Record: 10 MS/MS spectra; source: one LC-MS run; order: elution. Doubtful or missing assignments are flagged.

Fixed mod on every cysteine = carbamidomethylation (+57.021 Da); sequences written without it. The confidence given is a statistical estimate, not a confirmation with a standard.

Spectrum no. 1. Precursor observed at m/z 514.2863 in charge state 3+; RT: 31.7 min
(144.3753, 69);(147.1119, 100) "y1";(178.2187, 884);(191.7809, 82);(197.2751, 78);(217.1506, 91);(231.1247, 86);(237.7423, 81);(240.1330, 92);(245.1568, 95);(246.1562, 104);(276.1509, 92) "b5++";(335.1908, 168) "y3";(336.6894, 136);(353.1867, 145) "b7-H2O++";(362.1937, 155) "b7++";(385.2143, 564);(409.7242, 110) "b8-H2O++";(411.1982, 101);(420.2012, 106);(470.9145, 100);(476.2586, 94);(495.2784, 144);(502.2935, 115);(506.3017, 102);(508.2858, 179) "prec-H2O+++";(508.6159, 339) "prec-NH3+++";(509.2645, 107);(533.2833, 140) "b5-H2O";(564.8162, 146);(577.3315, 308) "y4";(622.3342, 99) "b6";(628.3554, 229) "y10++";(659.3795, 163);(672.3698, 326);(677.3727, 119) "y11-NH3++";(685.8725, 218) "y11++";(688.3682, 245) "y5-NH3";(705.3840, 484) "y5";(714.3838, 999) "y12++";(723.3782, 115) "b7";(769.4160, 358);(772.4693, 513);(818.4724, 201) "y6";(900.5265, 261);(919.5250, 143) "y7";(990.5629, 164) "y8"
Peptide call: LGDKHATLQK(+114.04)STK (confidence 0.99)

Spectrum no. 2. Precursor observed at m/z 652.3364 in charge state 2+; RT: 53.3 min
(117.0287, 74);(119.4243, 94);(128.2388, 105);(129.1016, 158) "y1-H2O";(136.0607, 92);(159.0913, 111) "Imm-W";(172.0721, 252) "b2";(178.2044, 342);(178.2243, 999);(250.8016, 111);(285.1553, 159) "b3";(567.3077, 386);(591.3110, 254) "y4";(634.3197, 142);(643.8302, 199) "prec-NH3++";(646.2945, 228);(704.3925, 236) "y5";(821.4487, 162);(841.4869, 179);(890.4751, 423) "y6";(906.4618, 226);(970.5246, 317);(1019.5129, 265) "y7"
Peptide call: GNLEWLDK(+114.04)SK (confidence 0.95)

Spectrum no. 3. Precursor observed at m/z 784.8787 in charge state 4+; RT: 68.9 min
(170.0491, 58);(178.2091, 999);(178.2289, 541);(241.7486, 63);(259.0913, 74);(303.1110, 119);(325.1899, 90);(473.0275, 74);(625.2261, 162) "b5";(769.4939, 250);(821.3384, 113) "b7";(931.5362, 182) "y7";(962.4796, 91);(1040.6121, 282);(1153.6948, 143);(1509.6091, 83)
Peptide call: HQDDEPVNSQYFQTTSTNLSLSNK(+114.04)IR (confidence 0.60); or anything else (confidence 0.40)

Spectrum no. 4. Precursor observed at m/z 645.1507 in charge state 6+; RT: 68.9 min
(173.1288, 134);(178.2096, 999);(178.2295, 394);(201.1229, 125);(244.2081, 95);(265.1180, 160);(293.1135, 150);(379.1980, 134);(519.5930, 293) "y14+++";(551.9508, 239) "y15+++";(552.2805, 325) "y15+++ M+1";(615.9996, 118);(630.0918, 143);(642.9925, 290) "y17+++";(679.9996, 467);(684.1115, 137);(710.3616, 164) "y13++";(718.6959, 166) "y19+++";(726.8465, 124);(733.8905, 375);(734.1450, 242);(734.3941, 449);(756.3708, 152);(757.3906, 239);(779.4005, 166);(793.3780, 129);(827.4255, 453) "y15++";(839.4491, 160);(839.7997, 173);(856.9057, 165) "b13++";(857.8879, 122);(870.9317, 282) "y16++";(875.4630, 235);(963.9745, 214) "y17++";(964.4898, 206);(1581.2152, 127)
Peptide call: LHSFESHK(+114.04)DEIFQVQWSPHNETILASSGTDRR (confidence 0.60); or anything else (confidence 0.40)

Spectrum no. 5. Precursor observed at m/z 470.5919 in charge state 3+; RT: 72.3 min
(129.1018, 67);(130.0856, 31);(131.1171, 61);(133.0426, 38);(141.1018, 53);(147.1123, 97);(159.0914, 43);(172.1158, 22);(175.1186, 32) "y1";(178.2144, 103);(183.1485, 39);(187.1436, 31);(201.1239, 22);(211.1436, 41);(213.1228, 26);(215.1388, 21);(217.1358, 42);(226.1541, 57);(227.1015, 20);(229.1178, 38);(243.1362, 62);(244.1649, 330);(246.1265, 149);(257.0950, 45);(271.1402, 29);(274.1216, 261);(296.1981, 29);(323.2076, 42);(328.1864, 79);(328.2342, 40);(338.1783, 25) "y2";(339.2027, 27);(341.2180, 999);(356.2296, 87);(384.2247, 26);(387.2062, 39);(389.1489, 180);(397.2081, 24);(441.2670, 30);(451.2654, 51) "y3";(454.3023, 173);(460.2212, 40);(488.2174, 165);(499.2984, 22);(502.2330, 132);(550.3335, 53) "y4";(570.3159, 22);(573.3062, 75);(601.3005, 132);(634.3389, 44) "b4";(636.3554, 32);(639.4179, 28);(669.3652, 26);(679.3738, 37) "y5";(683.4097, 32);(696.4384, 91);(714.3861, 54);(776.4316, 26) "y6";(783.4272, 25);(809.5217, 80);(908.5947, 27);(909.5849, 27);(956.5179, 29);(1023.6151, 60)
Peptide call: FK(+114.04)MLPEVLYR (confidence 0.90)

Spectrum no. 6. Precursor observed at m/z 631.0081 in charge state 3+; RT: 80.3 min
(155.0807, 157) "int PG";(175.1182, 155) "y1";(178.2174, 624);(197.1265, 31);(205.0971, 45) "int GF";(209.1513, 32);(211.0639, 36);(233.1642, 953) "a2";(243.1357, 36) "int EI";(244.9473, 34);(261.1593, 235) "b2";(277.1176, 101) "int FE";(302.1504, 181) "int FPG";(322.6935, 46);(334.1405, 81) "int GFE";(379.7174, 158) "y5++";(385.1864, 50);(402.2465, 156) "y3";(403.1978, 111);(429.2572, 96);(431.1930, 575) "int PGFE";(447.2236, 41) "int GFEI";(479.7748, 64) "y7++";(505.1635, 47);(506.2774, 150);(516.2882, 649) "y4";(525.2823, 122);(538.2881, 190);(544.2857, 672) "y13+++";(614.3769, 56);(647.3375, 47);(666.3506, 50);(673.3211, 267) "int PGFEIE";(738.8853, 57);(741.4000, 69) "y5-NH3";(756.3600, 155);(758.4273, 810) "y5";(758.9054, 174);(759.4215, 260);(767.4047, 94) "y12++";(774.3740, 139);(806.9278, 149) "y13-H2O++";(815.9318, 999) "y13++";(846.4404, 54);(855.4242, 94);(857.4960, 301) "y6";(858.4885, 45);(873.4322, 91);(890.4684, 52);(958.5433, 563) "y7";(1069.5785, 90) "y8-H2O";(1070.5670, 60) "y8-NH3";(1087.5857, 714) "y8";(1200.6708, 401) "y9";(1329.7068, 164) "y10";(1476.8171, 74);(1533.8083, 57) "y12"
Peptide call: LFPGFEIETVK(+114.04)NNLR (confidence 0.99)

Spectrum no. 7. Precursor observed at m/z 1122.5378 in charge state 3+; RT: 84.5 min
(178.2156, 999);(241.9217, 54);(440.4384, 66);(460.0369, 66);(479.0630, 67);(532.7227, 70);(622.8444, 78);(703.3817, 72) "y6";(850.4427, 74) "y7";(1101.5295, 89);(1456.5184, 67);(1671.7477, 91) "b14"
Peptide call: ILQEYVEHQVDDAMM(+15.99)ANAAQK(+114.04)FPFNTPK (confidence 0.30); or ILQEYVEHQVDDAM(+15.99)MANAAQK(+114.04)FPFNTPK (confidence 0.30); or anything else (confidence 0.40)
The doubt is over which residue is modified.

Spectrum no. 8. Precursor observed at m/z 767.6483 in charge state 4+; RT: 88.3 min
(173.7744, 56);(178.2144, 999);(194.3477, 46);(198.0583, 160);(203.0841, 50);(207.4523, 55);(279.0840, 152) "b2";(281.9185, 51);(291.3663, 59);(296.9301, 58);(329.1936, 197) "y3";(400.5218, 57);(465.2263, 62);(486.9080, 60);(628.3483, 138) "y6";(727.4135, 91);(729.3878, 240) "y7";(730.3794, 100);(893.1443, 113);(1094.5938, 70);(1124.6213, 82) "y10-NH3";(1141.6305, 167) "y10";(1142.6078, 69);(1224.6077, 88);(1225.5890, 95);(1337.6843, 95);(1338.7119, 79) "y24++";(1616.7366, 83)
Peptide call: MM(+15.99)ITSQDVLHSWAVPTLGLK(+114.04)TDAIPGR (confidence 0.35); or M(+15.99)MITSQDVLHSWAVPTLGLK(+114.04)TDAIPGR (confidence 0.25); or anything else (confidence 0.40)
The doubt is over which residue is modified.

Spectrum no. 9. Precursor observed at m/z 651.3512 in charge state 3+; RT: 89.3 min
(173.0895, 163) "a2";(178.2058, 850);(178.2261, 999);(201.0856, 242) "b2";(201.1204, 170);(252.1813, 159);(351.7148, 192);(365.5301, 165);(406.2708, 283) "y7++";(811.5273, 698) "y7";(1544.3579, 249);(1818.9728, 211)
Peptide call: AEAEK(+114.04)TFSYPLDLLLK (confidence 0.60); or anything else (confidence 0.40)

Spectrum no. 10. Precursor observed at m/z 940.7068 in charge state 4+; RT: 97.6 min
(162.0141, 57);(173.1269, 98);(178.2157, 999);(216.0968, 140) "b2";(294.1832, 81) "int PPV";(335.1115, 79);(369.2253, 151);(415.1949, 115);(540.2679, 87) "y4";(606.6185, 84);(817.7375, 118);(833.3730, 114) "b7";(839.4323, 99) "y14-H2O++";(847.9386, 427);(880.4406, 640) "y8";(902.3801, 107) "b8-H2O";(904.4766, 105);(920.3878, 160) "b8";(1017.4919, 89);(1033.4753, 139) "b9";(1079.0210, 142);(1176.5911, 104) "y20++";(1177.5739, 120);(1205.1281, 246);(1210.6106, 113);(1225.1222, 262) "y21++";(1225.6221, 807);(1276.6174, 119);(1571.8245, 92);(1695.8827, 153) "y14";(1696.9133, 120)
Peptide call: SQEDPYLSIYDPPVPDFTIMK(+114.04)TEVPGSVTEYK (confidence 0.90)

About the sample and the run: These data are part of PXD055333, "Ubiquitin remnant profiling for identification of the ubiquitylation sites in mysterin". The analysed material came from Homo sapiens. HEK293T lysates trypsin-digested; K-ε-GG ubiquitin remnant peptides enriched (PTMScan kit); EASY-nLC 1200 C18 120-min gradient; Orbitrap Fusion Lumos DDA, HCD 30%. Recorded for this sample: strain: HEK293T; material: cells; genotype: mysterin RZ finger mutant (H4509A) overexpression; extract: K-ε-GG ubiquitin remnant peptide enrichment. Protease: trypsin. Run on Orbitrap Fusion Lumos, fragmented with HCD.